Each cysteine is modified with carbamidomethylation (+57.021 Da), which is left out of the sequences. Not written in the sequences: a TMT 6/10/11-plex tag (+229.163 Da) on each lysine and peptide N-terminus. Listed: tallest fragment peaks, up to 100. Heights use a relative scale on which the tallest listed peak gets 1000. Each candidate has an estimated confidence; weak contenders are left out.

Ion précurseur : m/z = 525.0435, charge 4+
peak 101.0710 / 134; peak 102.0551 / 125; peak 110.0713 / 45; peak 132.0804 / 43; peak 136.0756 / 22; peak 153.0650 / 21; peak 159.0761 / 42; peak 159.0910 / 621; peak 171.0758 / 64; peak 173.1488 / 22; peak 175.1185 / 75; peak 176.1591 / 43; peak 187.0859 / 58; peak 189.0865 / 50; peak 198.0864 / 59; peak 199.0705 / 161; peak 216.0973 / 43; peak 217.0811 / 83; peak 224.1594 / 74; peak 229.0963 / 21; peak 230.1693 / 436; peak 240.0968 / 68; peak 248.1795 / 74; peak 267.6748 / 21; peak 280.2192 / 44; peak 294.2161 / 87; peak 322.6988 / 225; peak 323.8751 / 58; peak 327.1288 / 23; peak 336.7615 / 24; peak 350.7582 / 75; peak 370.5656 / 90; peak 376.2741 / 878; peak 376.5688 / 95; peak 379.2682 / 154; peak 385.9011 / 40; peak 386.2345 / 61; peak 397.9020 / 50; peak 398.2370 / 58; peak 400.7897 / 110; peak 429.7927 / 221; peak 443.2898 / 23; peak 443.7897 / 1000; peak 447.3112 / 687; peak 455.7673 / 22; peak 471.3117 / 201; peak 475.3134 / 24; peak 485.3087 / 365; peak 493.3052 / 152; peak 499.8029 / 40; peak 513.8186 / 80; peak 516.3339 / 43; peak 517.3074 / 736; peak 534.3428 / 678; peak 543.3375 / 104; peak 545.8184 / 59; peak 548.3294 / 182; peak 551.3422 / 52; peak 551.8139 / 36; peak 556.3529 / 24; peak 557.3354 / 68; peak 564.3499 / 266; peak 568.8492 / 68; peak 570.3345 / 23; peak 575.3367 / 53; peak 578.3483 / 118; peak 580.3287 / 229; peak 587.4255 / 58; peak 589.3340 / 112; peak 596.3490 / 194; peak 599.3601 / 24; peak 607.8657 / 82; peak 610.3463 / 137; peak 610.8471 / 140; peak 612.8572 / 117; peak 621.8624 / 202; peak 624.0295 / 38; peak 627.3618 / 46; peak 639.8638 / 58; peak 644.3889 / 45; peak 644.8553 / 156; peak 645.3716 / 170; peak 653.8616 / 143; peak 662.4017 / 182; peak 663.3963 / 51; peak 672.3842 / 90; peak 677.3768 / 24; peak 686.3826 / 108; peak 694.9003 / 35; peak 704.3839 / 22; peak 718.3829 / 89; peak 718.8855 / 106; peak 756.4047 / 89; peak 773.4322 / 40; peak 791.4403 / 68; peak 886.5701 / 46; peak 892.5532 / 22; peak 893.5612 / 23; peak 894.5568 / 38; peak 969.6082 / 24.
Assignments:
y1 +K	376.2741
y2 +A	447.3112
y2^2+	224.1594
y3 +S	534.3428
y3^2+	267.6748
y4 +Q	662.4017
y5 +E	791.4403
b1 +K	587.4255
b1^2+	294.2161
b2^2+ +L	350.7582
b3^2+ +G	379.2682
b4 +E	886.5701
b4^2+	443.7897
b5^2+ +M[Oxidation]	517.3074
b6^2+ +W	610.3463
b7^2+ +S	653.8616
b8^2+ +E	718.3829
y3-H2O	516.3339
y4-H2O	644.3889
y4-NH3	645.3716
y4-H2O^2+	322.6988
y5-H2O	773.4322
b5-CH4SO	969.6082
b7-H2O^2+	644.8553
int(SA)	159.0761
int(SE-CO)	189.0865
int(QS-H2O)	198.0864
int(SE-H2O)	199.0705
int(QS)	216.0973
int(SE)	217.0811
immonium Q	101.0710
immonium E	102.0551
immonium W	159.0910
intact tag	230.1693
b6^2+ isotope	610.8471
b8^2+ isotope	718.8855
Best match: KLGEM[Oxidation]WSEQSAK (confidence 0.99)
Mass error: -4.6 ppm
Cleavages seen: 11 of 11
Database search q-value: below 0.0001
Order not fixed by the main ion series: none

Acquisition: The sample originates from Mus musculus. Digestion of the proteins employed trypsin. MS instrument: Q Exactive Plus | fragmentation: HCD.